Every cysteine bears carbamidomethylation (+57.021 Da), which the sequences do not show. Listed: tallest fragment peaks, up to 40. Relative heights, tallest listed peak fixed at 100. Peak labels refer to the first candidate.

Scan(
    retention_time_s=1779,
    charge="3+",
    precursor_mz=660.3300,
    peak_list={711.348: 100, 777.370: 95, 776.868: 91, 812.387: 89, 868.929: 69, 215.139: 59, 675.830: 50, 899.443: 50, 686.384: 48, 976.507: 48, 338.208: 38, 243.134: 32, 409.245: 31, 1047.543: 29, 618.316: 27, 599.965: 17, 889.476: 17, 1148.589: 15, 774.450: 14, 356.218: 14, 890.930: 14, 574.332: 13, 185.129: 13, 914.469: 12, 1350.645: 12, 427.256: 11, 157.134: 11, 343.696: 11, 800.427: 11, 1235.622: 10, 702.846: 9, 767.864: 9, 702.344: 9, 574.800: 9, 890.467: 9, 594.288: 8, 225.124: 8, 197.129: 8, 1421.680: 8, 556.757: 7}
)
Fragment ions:
574.33,y5
774.45,y7
889.48,y8
976.51,y9
1047.54,y10
1148.59,y11
574.80,y11++
1235.62,y12
618.32,y12++
1350.65,y13
675.83,y13++
1421.68,y14
711.35,y14++
776.87,y15++
812.39,y16++
868.93,y17++
243.13,b2
356.22,b3
427.26,b4
702.34,y14-H2O++
767.86,y15-H2O++
225.12,b2-H2O
338.21,b3-H2O
409.25,b4-H2O
215.14,a2
157.13,internal LA-CO
185.13,internal LA
702.85,y14-H2O++ 13C
777.37,y15++ 13C
What it could be:
  EILAMADSTASN[Deamidated]TVEAAKR - very high
Precursor mass error: +0.2 ppm | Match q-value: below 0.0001 | Source protein: Cell wall synthesis protein Wag31 (FEAC_18950, A0A0D8FTG4) | Location: 150-168 | Taxon: Ferrimicrobium acidiphilum | Measured neutral mass: 1977.968 Da

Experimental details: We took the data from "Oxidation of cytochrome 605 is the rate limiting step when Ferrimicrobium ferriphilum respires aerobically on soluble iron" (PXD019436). Species sampled: Ferrimicrobium acidiphilum DSM 19497. Conditions of this sample: strain: DSM 19497; material: cells. Digestion protease: trypsin. Instrument and fragmentation method: Orbitrap Fusion, HCD.